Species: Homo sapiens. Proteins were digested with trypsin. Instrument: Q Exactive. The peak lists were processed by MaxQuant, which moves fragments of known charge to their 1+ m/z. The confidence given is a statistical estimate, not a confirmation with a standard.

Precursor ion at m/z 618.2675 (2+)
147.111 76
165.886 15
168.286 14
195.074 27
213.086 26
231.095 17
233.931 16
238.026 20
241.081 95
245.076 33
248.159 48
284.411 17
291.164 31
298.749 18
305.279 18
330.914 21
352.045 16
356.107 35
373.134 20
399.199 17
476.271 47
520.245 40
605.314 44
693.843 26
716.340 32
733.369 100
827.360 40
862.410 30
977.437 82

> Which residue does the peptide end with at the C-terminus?
K, that is, lysine.

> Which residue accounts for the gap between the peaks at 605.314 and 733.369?
The spacing comes out at 128.055. That corresponds to glutamine (Q), residue mass 128.059.

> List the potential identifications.
EEDEQEDLTK
ID confidence: 99%
Also possible: -

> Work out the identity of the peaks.
147.11 -> y1 +K, 248.16 -> y2 +T, 476.27 -> y4 +DL, 605.31 -> y5 +E, 733.37 -> y6 +Q, 862.41 -> y7 +E, 977.44 -> y8 +D, 716.34 -> y6-NH3, 241.08 -> b2-H2O, 356.11 -> b3-H2O, 231.10 -> a2, 245.08 -> int. ED, 373.13 -> int. DEQ

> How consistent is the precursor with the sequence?
+0.3 ppm, based on a calculated m/z of 618.2673.

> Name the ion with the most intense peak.
The peak at m/z 733.369 is the ion y6, which here means the last 6 residues (QEDLTK), charge 1+.

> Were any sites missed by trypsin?
It has none.